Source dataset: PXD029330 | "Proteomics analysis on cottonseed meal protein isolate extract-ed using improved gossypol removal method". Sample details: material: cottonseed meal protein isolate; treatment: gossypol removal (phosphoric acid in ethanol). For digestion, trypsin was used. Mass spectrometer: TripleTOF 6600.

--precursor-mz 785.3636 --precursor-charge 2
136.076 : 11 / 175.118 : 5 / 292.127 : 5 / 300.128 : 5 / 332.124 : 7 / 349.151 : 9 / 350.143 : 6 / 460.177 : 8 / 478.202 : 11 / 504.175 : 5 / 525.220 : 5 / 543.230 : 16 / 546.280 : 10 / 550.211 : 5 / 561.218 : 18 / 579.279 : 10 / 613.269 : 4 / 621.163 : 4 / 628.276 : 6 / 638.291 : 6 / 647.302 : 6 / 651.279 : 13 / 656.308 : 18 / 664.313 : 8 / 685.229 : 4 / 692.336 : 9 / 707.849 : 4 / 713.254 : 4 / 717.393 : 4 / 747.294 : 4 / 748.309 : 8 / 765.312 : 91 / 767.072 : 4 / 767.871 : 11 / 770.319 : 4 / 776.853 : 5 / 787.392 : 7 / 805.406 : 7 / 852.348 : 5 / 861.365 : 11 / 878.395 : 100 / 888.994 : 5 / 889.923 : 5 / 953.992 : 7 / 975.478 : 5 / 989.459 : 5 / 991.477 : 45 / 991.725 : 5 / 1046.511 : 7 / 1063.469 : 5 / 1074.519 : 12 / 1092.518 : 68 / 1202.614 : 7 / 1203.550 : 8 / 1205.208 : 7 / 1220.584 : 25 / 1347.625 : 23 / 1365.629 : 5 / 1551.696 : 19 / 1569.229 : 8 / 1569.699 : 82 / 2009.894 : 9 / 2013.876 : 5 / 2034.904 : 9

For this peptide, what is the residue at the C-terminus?
R = arginine.

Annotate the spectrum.
y1	175.118
y5	651.279
y6	765.312
y7	878.395
y8	991.477
y9	1092.518
y10	1220.584
b6	692.336
b7	805.406
y6-H2O	747.294
y7-NH3	861.365
y9-H2O	1074.519
y10-NH3	1203.550
y11-H2O	1365.629
b3-H2O	332.124
b4-H2O	460.177
b5-H2O	561.218
b7-H2O	787.392
parent-NH3++	776.853
int(YQ)	292.127
int(GYQ)	349.151
Imm-Y	136.076

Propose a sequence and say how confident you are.
EGYQTLLNTDMER (confident)

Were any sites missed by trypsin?
None present.

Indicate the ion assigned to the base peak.
m/z: 878.395 | Ion: y7 | Description: the last 7 residues (LNTDMER), charge 1+